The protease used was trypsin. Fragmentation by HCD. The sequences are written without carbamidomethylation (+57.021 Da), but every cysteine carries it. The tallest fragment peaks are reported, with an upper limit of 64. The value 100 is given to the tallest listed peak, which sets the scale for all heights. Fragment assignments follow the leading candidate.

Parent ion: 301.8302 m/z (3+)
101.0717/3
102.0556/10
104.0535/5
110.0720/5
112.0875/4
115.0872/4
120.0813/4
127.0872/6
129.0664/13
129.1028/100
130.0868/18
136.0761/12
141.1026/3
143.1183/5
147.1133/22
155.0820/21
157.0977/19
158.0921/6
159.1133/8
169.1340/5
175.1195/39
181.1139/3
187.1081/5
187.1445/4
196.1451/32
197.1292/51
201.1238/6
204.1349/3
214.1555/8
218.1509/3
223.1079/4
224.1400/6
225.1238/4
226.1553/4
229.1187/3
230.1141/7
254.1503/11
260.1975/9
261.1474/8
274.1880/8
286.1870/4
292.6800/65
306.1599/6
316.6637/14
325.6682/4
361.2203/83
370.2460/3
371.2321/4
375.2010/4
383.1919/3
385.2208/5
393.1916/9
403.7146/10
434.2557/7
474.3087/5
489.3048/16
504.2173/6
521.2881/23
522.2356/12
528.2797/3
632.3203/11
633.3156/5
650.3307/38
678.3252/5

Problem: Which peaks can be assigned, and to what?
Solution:
y1+ +K: 147.1133
y3+ +MR: 434.2557
y4+ +S: 521.2881
y4++: 261.1474
y5+ +E: 650.3307
y5++: 325.6682
y6++ +V: 375.2010
y7++ +G: 403.7146
b2+ +PG: 155.0820
b3+ +V: 254.1503
b4+ +E: 383.1919
y1-H2O+: 129.1028
y1-NH3+: 130.0868
y2-NH3+: 286.1870
y5-H2O+: 632.3203
y5-H2O++: 316.6637
a2+: 127.0872
a3+: 226.1553
Imm-E: 102.0556
Imm-M: 104.0535
Imm-R-NH3: 112.0875

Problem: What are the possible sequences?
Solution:
- PGVESMRK (prob. 0.99)

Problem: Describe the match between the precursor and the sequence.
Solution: Expected m/z 301.8287; deviation +4.8 ppm.

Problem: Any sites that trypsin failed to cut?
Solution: 1 left uncut: after R7.

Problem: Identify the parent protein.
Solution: Nck-associated protein 1 (NCKAP1, Q9Y2A7), residues 660 to 667.

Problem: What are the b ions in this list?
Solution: b2, b3 and b4.